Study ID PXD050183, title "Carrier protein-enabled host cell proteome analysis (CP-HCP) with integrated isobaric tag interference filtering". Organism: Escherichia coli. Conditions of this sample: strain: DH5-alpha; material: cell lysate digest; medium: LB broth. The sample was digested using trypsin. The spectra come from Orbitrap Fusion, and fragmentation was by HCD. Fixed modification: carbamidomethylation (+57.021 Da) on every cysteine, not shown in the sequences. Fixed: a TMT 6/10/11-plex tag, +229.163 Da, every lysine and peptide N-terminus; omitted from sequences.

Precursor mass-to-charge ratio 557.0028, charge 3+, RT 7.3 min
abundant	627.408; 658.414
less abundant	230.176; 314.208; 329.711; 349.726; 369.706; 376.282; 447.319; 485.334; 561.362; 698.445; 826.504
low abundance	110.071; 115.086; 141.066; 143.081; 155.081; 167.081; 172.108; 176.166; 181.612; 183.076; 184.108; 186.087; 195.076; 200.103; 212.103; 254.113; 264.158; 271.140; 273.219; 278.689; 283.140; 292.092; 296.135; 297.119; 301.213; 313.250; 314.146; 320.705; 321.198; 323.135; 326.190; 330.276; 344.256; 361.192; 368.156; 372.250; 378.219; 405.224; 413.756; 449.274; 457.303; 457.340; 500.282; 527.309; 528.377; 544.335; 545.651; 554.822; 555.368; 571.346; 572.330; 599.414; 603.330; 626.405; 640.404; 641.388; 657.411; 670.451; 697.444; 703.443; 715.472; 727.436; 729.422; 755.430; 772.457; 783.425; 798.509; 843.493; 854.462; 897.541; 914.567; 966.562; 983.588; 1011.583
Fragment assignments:
376.282: y1 +K
447.319: y2 +A
561.362: y3 +N
658.414: y4 +P
329.711: y4 2+
772.457: y5 +N
843.493: y6 +A
301.213: b1 +A
372.250: b2 +A
485.334: b3 +I
627.408: b5 +AA
698.445: b6 +A
826.504: b7 +Q
897.541: b8 +A
1011.583: b9 +N
544.335: y3-NH3
640.404: y4-H2O
641.388: y4-NH3
321.198: y4-NH3 2+
755.430: y5-NH3
378.219: y5-NH3 2+
273.219: a1
344.256: a2
457.340: a3
599.414: a5
670.451: a6
798.509: a7
983.588: a9
115.086: internal AA-CO
143.081: internal AA
172.108: internal AQ-CO
184.108: internal NP-CO
186.087: internal AN
200.103: internal AQ
212.103: internal NP
271.140: internal AAQ
283.140: internal ANP
Top candidate: AAIAAAQANPNAK
Chance of being right: 99%
Next best: -
Mods: only the fixed ones
Mass error: +8.5 ppm
Share of listed intensity explained: 73%
Protein match: Fumarate reductase flavoprotein subunit (frdA, P00363)
Residues: 20-32
Measured neutral mass: 1667.987 Da